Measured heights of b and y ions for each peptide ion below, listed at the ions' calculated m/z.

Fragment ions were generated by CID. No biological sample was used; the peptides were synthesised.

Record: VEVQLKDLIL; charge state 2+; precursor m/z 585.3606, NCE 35
[519.813] 9999 b9++
[925.535] 9501 b8
[569.329] 4099 b5
[463.271] 3601 b8++
[1038.619] 3100 b9
[471.305] 3000 y8++
[601.392] 3000 y5
[245.186] 2800 y2
[941.603] 2500 y8
[229.118] 2300 b2
[714.476] 1800 y6
[456.245] 1300 b4
[842.535] 1300 y7
[697.424] 1000 b6
[328.187] 900 b3
[812.451] 700 b7
[358.270] 600 y3
[473.297] 500 y4
[535.826] 500 y9++
[406.729] 300 b7++
[421.771] 200 y7++

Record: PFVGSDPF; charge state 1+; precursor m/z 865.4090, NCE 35
[603.277] 9999 b6
[621.288] 1600 y6
[344.197] 600 b3
[263.139] 400 y2
[488.250] 400 b5
[401.218] 300 b4
[700.330] 300 b7
[522.219] 200 y5
[245.128] 100 b2
[378.166] 100 y3

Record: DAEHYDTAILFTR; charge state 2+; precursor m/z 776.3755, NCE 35
[618.822] 9999 y10++
[1099.578] 9589 y9
[936.515] 9276 y8
[821.488] 3608 y7
[536.319] 3195 y4
[616.236] 3195 b5
[689.320] 2783 b12++
[731.263] 2680 b6
[1016.432] 2680 b9
[453.173] 2474 b4
[720.440] 2474 y6
[718.862] 2165 y12++
[683.344] 1959 y11++
[423.235] 1753 y3
[649.403] 1753 y5
[1129.516] 1649 b10
[1276.584] 1546 b11
[903.348] 1443 b8
[1236.637] 1134 y10
[638.796] 721 b11++
[276.167] 619 y2
[832.311] 515 b7
[1377.632] 412 b12
[416.659] 309 b7++
[452.178] 309 b8++
[550.293] 309 y9++
[316.114] 206 b3
[366.135] 206 b6++
[411.248] 206 y7++
[565.262] 206 b10++
[468.761] 103 y8++

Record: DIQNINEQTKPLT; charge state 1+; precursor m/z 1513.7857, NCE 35
[1056.496] 9999 b9
[827.389] 8700 b7
[1398.759] 7699 y12
[1394.727] 6601 b12
[584.304] 6401 b5
[955.448] 4099 b8
[930.489] 3401 y8
[1184.591] 3401 b10
[1157.616] 1999 y10
[471.220] 1899 b4
[1281.643] 1899 b11
[687.404] 1400 y6
[816.446] 1300 y7
[1043.573] 1200 y9
[698.347] 1100 b6
[559.345] 800 y5
[1285.675] 800 y11
[458.297] 700 y4

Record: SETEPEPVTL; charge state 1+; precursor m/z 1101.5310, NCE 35
[655.366] 9999 y6
[869.389] 5097 b8
[429.271] 3701 y4
[970.436] 3401 b9
[673.268] 1500 b6
[885.456] 900 y8
[784.409] 400 y7
[447.172] 300 b4

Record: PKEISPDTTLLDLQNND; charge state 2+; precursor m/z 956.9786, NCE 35
[1195.657] 9999 b11
[1310.684] 8100 b12
[1082.573] 5400 b10
[1358.643] 4899 y12
[1423.768] 4599 b13
[767.393] 4499 b7
[555.314] 3000 b5
[1551.826] 3000 b14
[833.438] 2500 b15++
[1445.675] 2500 y13
[868.441] 2199 b8
[890.460] 2199 b16++
[831.384] 1999 y7
[1146.564] 1899 y10
[603.273] 1800 y5
[468.282] 1700 b4
[969.489] 1700 b9
[718.300] 1200 y6
[490.189] 1100 y4
[776.417] 1100 b14++
[362.131] 1000 y3
[1045.516] 800 y9
[944.468] 700 y8
[355.198] 600 b3
[712.388] 500 b13++
[908.452] 500 y16++
[655.846] 400 b12++
[1687.802] 400 y15
[652.366] 300 b6
[541.790] 200 b10++
[598.332] 200 b11++
[1261.591] 200 y11
[1558.760] 200 y14
[1665.869] 200 b15

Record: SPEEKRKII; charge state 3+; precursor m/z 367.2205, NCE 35
[329.242] 9999 y5++
[458.285] 8365 y7++
[506.811] 7553 y8++
[484.780] 2857 b8++
[443.177] 1837 b4
[185.092] 1429 b2
[393.763] 1429 y6++
[314.135] 612 b3
[428.238] 612 b7++
[132.102] 204 y1

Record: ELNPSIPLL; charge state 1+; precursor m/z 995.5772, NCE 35
[654.346] 9999 b6
[864.483] 1100 b8
[639.408] 1000 y6
[342.239] 400 y3
[541.262] 400 b5
[753.451] 300 y7
[357.177] 200 b3
[751.398] 200 b7

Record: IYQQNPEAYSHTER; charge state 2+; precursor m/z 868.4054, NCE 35
[1089.496] 9999 y9
[629.300] 3100 y5
[1203.539] 2900 y10
[792.363] 2099 y6
[1331.597] 2099 y11
[647.315] 1500 b5
[811.863] 1100 y13++
[405.209] 900 y3
[542.268] 900 y4
[1107.510] 800 b9
[730.332] 700 y12++
[533.272] 500 b4
[602.273] 500 y10++
[944.447] 500 b8
[863.401] 400 y7
[992.443] 400 y8
[666.304] 300 b11++
[1561.692] 300 b13
[277.155] 200 b2
[545.252] 200 y9++
[1194.543] 200 b10
[1432.649] 200 b12
[1459.656] 200 y12
[781.350] 100 b13++

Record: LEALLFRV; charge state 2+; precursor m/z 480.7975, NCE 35
[718.461] 9999 y6
[422.258] 9198 b7++
[421.256] 6098 y3
[534.340] 5600 y4
[243.134] 5400 b2
[427.255] 3100 b4
[540.339] 3000 b5
[314.171] 2700 b3
[647.424] 2500 y5
[274.187] 1000 y2
[687.408] 700 b6
[843.509] 700 b7
[424.255] 600 y7++
[359.734] 300 y6++
[847.504] 300 y7

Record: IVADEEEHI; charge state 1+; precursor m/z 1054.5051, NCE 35
[923.411] 9999 b8
[941.421] 3701 y8
[786.352] 2099 b7
[842.353] 1600 y7
[656.289] 1300 y5
[771.316] 600 y6
[657.309] 500 b6
[398.203] 200 y3
[527.246] 200 y4

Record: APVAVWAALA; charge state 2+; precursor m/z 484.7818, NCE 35
[531.293] 9999 y5
[438.271] 9195 b5
[766.425] 4400 b8
[879.509] 2667 b9
[345.213] 1200 y4
[695.388] 1200 b7
[203.139] 1067 y2
[624.350] 933 b6
[169.097] 667 b2
[274.176] 533 y3
[339.203] 133 b4

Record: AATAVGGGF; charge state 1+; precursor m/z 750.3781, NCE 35
[585.299] 9999 b8
[414.235] 9286 b5
[436.219] 6713 y5
[608.304] 6430 y7
[528.278] 4714 b7
[471.256] 3999 b6
[507.256] 3571 y6
[315.166] 1571 b4
[337.151] 1285 y4
[280.129] 1142 y3
[223.108] 428 y2
[244.129] 428 b3
[679.341] 286 y8

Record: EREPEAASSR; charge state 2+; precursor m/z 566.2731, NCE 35
[501.752] 9999 y9++
[717.353] 6899 y7
[491.257] 4899 y5
[846.395] 3701 y8
[415.194] 2400 b3
[641.289] 2199 b5
[286.151] 2099 b2
[420.220] 1800 y4
[783.363] 1800 b7
[512.246] 1600 b4
[349.183] 1400 y3
[175.119] 1200 y1
[620.300] 1000 y6
[712.326] 1000 b6
[957.427] 800 b9
[359.180] 700 y7++
[870.395] 700 b8
[262.151] 600 y2
[392.185] 600 b7++
[356.667] 400 b6++
[423.701] 300 y8++
[479.217] 300 b9++
[1002.496] 200 y9
[310.654] 100 y6++
[435.701] 100 b8++